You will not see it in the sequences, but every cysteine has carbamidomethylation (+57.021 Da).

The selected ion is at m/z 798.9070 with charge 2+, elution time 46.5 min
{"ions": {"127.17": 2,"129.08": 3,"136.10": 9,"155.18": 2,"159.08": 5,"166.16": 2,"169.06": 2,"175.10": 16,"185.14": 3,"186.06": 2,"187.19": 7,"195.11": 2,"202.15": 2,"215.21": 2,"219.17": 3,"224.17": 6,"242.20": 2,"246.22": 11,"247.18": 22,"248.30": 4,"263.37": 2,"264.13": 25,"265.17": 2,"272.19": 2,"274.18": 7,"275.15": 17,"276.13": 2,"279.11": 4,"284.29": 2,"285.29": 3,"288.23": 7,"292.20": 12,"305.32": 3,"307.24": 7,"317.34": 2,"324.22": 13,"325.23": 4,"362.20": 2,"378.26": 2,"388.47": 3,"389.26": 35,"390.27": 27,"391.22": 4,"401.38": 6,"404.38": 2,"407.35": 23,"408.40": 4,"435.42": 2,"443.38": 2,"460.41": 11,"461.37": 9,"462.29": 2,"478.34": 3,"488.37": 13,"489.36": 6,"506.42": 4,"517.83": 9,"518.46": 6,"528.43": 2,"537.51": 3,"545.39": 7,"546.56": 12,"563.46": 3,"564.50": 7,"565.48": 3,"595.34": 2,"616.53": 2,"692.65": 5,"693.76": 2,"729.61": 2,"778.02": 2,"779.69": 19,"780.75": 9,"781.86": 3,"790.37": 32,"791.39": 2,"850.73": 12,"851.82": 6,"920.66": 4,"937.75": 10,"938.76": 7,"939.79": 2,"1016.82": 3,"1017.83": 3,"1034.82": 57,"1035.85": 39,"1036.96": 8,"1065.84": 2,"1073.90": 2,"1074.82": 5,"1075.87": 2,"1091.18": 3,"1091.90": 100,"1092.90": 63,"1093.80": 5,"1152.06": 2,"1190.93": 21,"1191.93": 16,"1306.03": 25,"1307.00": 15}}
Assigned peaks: {"292.20": "b2", "389.26": "b3-H2O", "407.35": "b3", "408.40": "b3 13C", "488.37": "b4-H2O", "506.42": "b4", "545.39": "b5-H2O", "546.56": "y4-H2O or y10++", "563.46": "b5", "564.50": "y4", "565.48": "y4 13C", "692.65": "y5", "693.76": "y5 13C", "729.61": "b7-H2O", "779.69": "y6", "780.75": "y6 13C", "790.37": "precursor-H2O++", "850.73": "y7", "851.82": "y7 13C", "920.66": "y8-NH3", "937.75": "y8", "938.76": "y8 13C", "1016.82": "y9-H2O", "1034.82": "y9", "1035.85": "y9 13C", "1074.82": "y10-NH3", "1075.87": "y10-NH3 13C", "1091.90": "y10", "1092.90": "y10 13C", "1190.93": "y11", "1191.93": "y11 13C", "1306.03": "y12", "1307.00": "y12 13C"}
Rank 1: QYN(deam)VGPSASQYLLR
Match probability: 0.98
Also possible: nothing close
Intensity explained: 62%
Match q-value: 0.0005
Neutral mass: 1595.799 Da
Order taken from the database: Q1-Y2, Y11-R14

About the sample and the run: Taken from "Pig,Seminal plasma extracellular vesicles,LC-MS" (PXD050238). The sample under study is from Sus scrofa domesticus. Proteomics of seminal plasma extracellular vesicles from boars with extremely high or low sperm motility, to find protein biomarkers related to sperm motility. Twelve boars were studied, six per motility group. Experimental condition: strain: Yorkshire; material: seminal plasma extracellular vesicles; extract: ultracentrifugation-isolated vesicles, urea lysis, FASP trypsin digest. Digest: trypsin. The spectra come from Orbitrap Fusion, and fragmentation was by HCD. Fragments were measured at unit resolution, so match them within 0.5 m/z.